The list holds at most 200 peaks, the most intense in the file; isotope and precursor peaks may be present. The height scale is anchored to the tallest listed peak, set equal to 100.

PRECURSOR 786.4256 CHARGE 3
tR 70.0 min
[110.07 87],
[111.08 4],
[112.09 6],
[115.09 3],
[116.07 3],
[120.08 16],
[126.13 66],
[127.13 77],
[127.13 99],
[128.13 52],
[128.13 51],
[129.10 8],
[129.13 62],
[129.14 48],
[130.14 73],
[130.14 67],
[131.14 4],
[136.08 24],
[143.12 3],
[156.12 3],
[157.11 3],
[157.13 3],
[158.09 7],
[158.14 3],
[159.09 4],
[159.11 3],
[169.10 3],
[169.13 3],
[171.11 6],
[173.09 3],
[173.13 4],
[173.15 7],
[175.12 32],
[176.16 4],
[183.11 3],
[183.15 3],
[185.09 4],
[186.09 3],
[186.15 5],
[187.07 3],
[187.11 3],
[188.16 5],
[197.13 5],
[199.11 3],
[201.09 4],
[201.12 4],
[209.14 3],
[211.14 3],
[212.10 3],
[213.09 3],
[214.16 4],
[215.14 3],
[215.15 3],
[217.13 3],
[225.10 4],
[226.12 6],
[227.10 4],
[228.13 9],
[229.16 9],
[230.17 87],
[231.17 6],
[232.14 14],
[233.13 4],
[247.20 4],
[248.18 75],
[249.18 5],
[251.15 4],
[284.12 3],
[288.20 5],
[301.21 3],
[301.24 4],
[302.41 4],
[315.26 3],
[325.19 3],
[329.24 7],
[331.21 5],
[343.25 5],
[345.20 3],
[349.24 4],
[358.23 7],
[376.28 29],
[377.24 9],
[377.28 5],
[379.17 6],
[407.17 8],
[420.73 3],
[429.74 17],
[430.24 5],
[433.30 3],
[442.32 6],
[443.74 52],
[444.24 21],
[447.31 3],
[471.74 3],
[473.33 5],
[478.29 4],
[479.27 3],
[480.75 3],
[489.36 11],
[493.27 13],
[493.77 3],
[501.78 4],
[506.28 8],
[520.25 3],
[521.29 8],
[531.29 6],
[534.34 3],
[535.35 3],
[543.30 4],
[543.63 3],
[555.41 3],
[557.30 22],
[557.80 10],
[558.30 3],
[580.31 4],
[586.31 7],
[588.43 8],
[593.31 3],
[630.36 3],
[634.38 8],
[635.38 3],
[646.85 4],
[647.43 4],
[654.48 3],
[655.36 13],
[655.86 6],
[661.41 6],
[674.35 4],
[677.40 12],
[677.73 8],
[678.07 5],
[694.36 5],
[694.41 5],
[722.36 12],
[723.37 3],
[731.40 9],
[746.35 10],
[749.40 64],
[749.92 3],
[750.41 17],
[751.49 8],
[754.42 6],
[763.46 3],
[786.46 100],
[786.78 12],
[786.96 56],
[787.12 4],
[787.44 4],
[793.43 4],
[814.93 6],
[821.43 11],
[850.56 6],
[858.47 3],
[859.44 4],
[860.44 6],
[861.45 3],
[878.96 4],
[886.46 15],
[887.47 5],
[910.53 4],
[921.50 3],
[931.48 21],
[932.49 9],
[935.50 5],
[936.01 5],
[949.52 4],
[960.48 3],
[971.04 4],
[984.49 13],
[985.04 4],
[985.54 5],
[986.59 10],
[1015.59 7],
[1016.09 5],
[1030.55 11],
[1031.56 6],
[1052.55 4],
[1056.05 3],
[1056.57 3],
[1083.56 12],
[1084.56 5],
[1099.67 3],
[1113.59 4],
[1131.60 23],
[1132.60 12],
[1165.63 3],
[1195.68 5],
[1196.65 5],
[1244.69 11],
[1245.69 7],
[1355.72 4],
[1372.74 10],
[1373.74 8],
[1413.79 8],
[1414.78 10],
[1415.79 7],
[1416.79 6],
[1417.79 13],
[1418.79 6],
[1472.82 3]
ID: (tmt)-QYIDHVQITVAETVGLEGR, probability 99%
Mods: a TMT 6/10/11-plex tag on the N-terminus; Theoretical neutral mass: 2356.2590 Da; Protein: Glucose-6-phosphate 1-dehydrogenase (zwf, P29686); Taxon: Synechococcus elongatus
Marked peaks:
175.12 → y1
232.14 → y2
531.29 → y5
630.36 → y6
731.40 → y7
860.44 → y8
931.48 → y9
1030.55 → y10
1131.60 → y11
1244.69 → y12
1372.74 → y13
358.23 → b1
521.29 → b2
634.38 → b3
749.40 → b4
886.46 → b5
443.74 → b5²⁺
985.54 → b6
493.27 → b6²⁺
1113.59 → b7
557.30 → b7²⁺
157.11 → y1-H2O
158.09 → y1-NH3
1355.72 → y13-NH3
655.36 → b9-H2O²⁺
858.47 → a5
143.12 → int. VA-CO
171.11 → int. VA
173.09 → int. AE-CO
173.13 → int. TV-CO
183.11 → int. TV-H2O
187.07 → int. EG
197.13 → int. IT-H2O
201.09 → int. AE
201.12 → int. TV
215.14 → int. IT
228.13 → int. VQ
110.07 → imm. H
112.09 → imm. R-NH3
136.08 → imm. Y
230.17 → intact tag
126.13 → reporter ion
127.13 → reporter ion
127.13 → reporter ion
128.13 → reporter ion
128.13 → reporter ion
129.13 → reporter ion
129.14 → reporter ion
130.14 → reporter ion
130.14 → reporter ion
131.14 → reporter ion
111.08 → imm. H+i
231.17 → intact tag+i
444.24 → b5²⁺+i
493.77 → b6²⁺+i
557.80 → b7²⁺+i
558.30 → b7²⁺+2i
635.38 → b3+i
655.86 → b9-H2O²⁺+i
750.41 → b4+i
861.45 → y8+i
887.47 → b5+i
932.49 → y9+i
1031.56 → y10+i
1132.60 → y11+i
1245.69 → y12+i
1373.74 → y13+i

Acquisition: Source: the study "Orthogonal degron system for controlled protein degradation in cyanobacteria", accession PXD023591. Species sampled: Synechococcus elongatus PCC 7942 = FACHB-805. Conditions of this sample: strain: PCC 7942; method: TMT labelling, nanoLC-MS/MS Q Exactive HF-X, HCD DDA; mixed conditions: uninduced, 2 h induced, 4 h induced degron system (3 replicates each). The proteins were cleaved with trypsin.